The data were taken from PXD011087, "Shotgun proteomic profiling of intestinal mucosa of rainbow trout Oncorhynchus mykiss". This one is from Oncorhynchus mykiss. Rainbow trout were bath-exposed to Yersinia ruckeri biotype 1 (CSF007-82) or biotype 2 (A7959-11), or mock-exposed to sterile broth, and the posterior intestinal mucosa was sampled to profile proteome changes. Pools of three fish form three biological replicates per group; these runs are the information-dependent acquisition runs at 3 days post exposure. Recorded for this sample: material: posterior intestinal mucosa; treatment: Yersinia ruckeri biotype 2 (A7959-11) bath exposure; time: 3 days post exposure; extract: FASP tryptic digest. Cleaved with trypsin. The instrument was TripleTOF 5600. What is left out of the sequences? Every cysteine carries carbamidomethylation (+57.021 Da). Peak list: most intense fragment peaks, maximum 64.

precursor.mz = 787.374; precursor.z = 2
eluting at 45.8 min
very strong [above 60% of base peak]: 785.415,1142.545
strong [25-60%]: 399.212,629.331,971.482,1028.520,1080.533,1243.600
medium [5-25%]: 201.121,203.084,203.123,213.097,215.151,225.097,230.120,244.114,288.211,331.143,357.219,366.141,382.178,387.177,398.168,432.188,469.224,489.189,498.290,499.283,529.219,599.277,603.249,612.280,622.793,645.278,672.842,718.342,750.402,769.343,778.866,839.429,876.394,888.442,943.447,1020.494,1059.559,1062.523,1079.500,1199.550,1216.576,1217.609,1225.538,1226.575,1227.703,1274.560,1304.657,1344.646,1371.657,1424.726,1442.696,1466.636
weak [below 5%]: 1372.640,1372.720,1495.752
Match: MAQTNGWGVMVSHR
Assignment confidence: 99%
Explained intensity: 48%
Backbone bonds with an ion: 9 of 13
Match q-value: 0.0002
Peak labels: 203.084 [b_2], 225.097 [internal SH], 331.143 [b_3], 382.178 [y_3-NH3], 399.212 [y_3], 432.188 [b_4], 603.249 [b_6], 629.331 [y_5], 778.866 [parent-NH3(2+)], 785.415 [y_7], 971.482 [y_8], 1028.520 [y_9], 1142.545 [y_10], 1226.575 [y_11-NH3], 1243.600 [y_11], 1371.657 [y_12], 1442.696 [y_13]